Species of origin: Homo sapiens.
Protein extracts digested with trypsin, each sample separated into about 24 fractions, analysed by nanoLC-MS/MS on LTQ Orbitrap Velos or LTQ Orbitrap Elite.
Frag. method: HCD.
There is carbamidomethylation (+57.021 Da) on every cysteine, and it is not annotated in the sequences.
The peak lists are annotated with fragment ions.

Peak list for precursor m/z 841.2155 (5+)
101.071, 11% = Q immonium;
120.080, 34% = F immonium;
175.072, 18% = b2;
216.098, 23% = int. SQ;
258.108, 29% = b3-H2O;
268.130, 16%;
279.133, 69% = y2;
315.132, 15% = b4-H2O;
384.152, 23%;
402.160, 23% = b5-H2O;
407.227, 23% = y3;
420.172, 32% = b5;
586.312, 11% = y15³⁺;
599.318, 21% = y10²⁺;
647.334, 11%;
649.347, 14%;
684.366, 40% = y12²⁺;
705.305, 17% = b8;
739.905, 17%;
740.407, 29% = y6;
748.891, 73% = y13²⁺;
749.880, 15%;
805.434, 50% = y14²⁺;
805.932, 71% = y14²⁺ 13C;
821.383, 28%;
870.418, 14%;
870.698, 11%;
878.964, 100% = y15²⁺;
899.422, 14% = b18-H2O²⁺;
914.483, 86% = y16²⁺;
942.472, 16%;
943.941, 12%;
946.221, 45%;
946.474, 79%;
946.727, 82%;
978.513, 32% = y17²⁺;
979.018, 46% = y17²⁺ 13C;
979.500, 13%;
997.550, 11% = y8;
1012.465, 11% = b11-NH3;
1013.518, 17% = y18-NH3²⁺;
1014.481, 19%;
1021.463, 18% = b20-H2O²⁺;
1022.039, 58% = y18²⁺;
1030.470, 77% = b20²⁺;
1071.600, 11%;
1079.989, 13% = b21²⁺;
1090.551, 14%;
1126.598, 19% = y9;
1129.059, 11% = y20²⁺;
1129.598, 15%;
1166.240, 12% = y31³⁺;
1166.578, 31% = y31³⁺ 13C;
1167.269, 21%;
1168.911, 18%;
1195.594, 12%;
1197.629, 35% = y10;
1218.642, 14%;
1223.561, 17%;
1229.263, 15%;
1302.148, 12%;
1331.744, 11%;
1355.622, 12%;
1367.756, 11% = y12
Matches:
1) SSTGSPTSPLNAEKLESEEDVSQAFLEAVAEEKPHVKPY with an M+1 precursor (prob. 60%)
2) SSTGSPTSPLN[+0.9840]AEKLESEEDVSQAFLEAVAEEKPHVKPY (prob. 25%)
A deamidated peptide is hard to tell from a heavier isotope of the unmodified one.
Protein: Myosin light chain kinase, smooth muscle (MYLK, Q15746); Protein positions: 1772-1810; Organism: Homo sapiens; Neutral mass: 4201.041 Da (M+1 peak)